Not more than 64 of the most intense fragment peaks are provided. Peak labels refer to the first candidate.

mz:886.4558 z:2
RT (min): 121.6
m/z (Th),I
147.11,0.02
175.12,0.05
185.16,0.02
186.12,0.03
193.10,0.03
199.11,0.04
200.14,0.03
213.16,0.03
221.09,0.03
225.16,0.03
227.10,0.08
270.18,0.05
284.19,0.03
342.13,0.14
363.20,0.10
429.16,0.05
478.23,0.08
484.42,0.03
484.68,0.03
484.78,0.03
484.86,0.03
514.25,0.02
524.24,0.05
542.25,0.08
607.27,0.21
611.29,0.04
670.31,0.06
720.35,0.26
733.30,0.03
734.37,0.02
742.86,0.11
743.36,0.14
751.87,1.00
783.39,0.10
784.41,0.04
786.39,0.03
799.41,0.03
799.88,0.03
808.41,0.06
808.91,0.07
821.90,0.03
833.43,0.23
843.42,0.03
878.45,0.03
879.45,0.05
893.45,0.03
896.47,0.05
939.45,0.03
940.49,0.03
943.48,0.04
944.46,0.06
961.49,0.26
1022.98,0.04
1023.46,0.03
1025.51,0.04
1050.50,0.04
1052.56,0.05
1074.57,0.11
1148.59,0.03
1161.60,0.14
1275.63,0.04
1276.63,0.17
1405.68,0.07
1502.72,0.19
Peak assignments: 175.12 -> y_1, 363.20 -> y_3, 478.23 -> y_4, 607.27 -> y_5, 720.35 -> y_6, 833.43 -> y_7, 961.49 -> y_8, 1074.57 -> y_9, 1161.60 -> y_10, 1276.63 -> y_11, 1405.68 -> y_12, 1502.72 -> y_13, 751.87 -> y_13++, 808.41 -> y_14++, 270.18 -> b_3, 611.29 -> b_6, 1052.56 -> b_10, 943.48 -> y_8-H2O, 944.46 -> y_8-NH3, 742.86 -> y_13-H2O++, 743.36 -> y_13-NH3++, 799.41 -> y_14-H2O++, 199.11 -> int PE-CO, 227.10 -> int PE, 342.13 -> int PED, 429.16 -> int PEDS, 542.25 -> int PEDSL, 808.91 -> y_14++ isotope
Rank 1: VGLPEDSLQLIEDTSR
Confidence in the match: 0.99
Lower-ranked matches: none
PTMs: none; Molecular formula: C75H126N20O29; Error: -1.6 ppm; Source protein: Gamma-glutamyl phosphate reductase (proA, A0A3E2VFK0); Position in protein: 167-182; Protein's organism: Enterocloster citroniae; Order taken from the database: V1-G2, T14-S15

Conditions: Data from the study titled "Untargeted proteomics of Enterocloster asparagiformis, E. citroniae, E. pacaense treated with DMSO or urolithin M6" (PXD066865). Conditions of this sample: material: cell lysate; treatment: vehicle (DMSO); time: 4 h. The sample was digested using trypsin. The spectra were recorded on Orbitrap Fusion.